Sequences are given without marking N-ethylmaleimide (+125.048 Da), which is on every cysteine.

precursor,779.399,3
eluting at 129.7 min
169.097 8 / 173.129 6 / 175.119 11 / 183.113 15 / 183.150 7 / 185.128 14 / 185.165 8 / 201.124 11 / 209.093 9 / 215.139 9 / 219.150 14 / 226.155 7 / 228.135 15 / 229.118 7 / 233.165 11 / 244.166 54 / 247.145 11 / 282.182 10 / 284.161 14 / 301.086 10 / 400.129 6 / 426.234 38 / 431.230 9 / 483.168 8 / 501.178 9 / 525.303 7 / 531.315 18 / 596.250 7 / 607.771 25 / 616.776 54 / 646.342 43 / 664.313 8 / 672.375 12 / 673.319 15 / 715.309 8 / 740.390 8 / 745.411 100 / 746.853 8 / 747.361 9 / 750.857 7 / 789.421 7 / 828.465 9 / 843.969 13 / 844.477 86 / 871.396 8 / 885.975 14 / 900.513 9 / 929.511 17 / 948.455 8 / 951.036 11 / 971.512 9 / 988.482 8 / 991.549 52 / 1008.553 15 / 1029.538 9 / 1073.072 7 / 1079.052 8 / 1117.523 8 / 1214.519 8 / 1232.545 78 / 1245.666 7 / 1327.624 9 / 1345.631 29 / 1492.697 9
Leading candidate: (+26.02)-VGTFADKQDEDLFVVDSSLPK 0.50
Explained peaks: 745.411 (y7) | 844.477 (y8) | 1232.545 (b11) | 244.166 (y2) | 616.776 (b11++) | 991.549 (y9) | 646.342 (y6) | 1345.631 (b12) | 607.771 (b11-H2O++) | 531.315 (y5) | 673.319 (b12++) | 183.113 (b2) | 284.161 (b3) | 219.150 (int. FV-CO) | 247.145 (int. FV) | 201.124 (int. SL) | 431.230 (b4) | 1492.697 (b13) | 1327.624 (b12-H2O) | 747.361 (b13++ 13C) | 1117.523 (b10) | 988.482 (b9) | 664.313 (b12-H2O++) | 746.853 (b13++) | 226.155 (y2-H2O) | 229.118 (int. DL) | 173.129 (int. SL-CO)

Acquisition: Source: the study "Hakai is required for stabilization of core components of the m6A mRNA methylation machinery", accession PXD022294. Sample origin: Drosophila melanogaster. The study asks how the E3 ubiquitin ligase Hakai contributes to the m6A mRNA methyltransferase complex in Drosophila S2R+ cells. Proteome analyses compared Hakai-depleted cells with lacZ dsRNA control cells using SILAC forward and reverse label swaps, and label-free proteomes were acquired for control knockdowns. For digestion, trypsin was used. Spectra were acquired by HCD fragmentation; the instrument was Q Exactive Plus.